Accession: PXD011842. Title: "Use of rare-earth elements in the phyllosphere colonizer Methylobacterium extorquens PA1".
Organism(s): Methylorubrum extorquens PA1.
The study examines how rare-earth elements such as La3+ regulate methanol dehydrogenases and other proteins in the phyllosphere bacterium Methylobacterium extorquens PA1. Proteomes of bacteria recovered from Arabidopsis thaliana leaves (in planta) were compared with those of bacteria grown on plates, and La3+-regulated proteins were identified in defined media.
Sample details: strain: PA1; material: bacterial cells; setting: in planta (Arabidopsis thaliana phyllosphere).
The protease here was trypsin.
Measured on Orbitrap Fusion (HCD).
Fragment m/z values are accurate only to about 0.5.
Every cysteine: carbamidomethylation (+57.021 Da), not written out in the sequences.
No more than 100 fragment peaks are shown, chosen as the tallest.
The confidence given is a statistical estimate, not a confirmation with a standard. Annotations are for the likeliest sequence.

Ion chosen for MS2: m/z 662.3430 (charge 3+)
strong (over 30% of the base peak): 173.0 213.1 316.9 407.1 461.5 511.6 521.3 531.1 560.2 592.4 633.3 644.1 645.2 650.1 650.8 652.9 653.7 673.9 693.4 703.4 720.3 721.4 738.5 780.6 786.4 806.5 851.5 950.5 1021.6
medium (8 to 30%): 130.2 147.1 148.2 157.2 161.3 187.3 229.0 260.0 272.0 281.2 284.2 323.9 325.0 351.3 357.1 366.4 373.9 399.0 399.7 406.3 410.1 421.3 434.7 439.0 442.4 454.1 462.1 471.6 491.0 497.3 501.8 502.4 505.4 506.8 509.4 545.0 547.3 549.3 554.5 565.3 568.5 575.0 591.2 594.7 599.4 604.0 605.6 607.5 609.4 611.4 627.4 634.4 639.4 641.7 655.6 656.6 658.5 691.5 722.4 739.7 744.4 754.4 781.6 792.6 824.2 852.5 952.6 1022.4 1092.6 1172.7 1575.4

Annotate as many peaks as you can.
147.1: y1, 407.1: y3, 521.3: y4, 592.4: y5, 693.4: y6, 780.6: y7, 851.5: y8, 673.9: y13 2+, 786.4: y15 2+, 639.4: b5, 738.5: b6, 950.5: b8, 1021.6: b9, 511.6: b9 2+, 130.2: y1-NH3, 720.3: b6-H2O, 502.4: b9-H2O 2+, 611.4: a5, 721.4: b6-H2O isotope, 739.7: b6 isotope, 781.6: y7 isotope, 852.5: y8 isotope, 1022.4: b9 isotope

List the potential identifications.
1. DIWHSVPDALASTANFLK, probability 99%

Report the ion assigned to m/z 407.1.
m/z 407.1 is labelled y3, which refers to the last 3 residues (FLK), charge 1+.